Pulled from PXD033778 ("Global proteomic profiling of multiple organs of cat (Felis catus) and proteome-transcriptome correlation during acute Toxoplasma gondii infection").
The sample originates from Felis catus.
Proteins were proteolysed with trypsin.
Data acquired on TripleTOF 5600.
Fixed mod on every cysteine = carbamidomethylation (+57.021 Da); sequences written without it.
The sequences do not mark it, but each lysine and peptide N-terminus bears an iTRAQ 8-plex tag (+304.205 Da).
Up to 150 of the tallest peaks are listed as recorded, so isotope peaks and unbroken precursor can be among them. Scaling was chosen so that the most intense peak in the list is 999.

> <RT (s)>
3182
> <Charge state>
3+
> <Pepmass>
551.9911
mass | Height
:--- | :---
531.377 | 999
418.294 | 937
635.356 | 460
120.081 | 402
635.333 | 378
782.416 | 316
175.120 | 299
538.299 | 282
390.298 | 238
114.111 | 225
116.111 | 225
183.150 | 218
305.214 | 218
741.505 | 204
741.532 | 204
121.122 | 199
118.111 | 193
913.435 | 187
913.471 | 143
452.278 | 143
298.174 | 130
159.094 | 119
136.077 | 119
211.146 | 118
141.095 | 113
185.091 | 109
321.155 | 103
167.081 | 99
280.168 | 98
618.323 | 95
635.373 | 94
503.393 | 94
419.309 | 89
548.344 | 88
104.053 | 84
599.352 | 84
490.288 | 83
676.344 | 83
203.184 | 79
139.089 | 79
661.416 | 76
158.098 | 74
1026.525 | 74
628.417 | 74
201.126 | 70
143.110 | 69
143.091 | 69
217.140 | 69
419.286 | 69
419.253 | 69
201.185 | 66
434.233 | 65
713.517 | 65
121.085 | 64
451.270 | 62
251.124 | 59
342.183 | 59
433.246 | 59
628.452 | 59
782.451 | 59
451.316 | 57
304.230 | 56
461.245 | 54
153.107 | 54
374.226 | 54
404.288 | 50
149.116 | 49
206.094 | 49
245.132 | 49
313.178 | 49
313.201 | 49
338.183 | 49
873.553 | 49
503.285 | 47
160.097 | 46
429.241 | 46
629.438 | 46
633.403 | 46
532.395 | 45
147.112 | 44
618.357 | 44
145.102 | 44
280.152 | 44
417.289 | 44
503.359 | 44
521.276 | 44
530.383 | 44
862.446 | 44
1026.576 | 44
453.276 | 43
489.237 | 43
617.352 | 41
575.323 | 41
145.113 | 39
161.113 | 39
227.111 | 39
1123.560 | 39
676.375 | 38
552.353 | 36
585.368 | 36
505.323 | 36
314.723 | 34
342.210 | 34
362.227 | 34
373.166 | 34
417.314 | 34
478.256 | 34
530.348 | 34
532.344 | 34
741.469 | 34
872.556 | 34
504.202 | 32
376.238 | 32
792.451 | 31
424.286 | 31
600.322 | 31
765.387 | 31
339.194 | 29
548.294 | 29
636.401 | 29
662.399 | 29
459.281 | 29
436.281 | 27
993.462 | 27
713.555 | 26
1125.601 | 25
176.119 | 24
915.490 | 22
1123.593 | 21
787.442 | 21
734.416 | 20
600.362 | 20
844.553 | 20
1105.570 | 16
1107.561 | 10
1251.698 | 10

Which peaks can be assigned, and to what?
175.120,y1
338.183,y2
451.270,y3
538.299,y4
635.356,y5
782.416,y6
913.471,y7
1026.525,y8
1123.593,y9
418.294,b1
531.377,b2
741.505,b4
872.556,b5
321.155,y2-NH3
434.233,y3-NH3
521.276,y4-NH3
617.352,y5-H2O
618.323,y5-NH3
765.387,y6-NH3
1105.570,y9-H2O
390.298,a1
503.393,a2
167.081,internal PS-H2O
183.150,internal LP-CO
185.091,internal PS
201.126,internal SL
211.146,internal LP
245.132,internal IM
280.168,internal PSL-H2O
298.174,internal PSL
342.183,internal PIM
104.053,M immonium
136.077,Y immonium
305.214,intact tag
114.111,tag reporter
116.111,tag reporter
118.111,tag reporter
121.122,tag reporter

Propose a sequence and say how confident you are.
ILPIMFPSLYR
Posterior probability: 99%
Alternatives: none found